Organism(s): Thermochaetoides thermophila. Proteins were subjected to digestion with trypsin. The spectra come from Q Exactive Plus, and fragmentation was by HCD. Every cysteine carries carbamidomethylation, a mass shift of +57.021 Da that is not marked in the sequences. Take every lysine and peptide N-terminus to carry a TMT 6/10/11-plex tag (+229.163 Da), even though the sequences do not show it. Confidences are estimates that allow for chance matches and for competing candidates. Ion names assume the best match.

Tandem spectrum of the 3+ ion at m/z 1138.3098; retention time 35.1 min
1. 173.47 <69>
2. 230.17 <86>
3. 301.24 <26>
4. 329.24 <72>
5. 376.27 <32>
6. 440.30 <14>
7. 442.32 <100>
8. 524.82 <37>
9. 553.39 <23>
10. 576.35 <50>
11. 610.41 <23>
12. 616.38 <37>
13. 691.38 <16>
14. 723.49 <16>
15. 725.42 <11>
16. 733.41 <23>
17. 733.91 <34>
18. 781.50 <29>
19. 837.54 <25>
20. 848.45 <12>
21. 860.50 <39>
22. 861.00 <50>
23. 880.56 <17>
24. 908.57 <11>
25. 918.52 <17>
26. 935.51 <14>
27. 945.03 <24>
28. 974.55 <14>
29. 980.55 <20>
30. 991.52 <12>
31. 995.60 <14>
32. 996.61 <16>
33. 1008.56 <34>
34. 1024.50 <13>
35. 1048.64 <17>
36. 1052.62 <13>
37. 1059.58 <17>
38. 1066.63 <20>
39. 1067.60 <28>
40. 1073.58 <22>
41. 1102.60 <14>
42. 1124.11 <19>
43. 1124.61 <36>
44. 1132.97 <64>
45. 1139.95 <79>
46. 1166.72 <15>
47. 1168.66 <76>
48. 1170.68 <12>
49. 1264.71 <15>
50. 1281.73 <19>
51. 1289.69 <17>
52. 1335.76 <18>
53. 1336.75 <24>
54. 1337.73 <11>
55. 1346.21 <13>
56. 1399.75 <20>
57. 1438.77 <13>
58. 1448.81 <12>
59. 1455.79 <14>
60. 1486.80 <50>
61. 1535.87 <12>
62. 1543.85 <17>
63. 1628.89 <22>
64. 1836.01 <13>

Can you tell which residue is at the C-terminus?
Lysine (K).

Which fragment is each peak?
230.17 [whole tag], 301.24 [a1+], 329.24 [b1+], 376.27 [y1+], 442.32 [b2+], 524.82 [y5++], 576.35 [y3+], 610.41 [b4+], 691.38 [y4+], 723.49 [b5+], 837.54 [b6+], 860.50 [y12++], 861.00 [y12++ iso1], 908.57 [b7+], 974.55 [y14++], 995.60 [b8+], 996.61 [b8+ iso1], 1048.64 [y5+], 1052.62 [b9+], 1124.61 [y17++], 1264.71 [y7+], 1335.76 [y8+], 1336.75 [y8+ iso1], 1535.87 [y10+]

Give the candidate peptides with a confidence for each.
#1 VLPALNASGIDNALDALSLATDKDAEK 99%

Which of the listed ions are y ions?
y1, y3, y4, y5, y7, y8, y10, y12, y14 and y17.

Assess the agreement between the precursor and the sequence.
The expected m/z is 1138.3096, making the error +0.2 ppm.

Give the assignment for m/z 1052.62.
The ion at m/z 1052.62 is b9+, corresponding to the first 9 residues (VLPALNASG), charge 1+.

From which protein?
DUF1014-domain-containing protein (CTHT_0033130, G0S5J0, Chaetomium thermophilum), residues 113 to 139.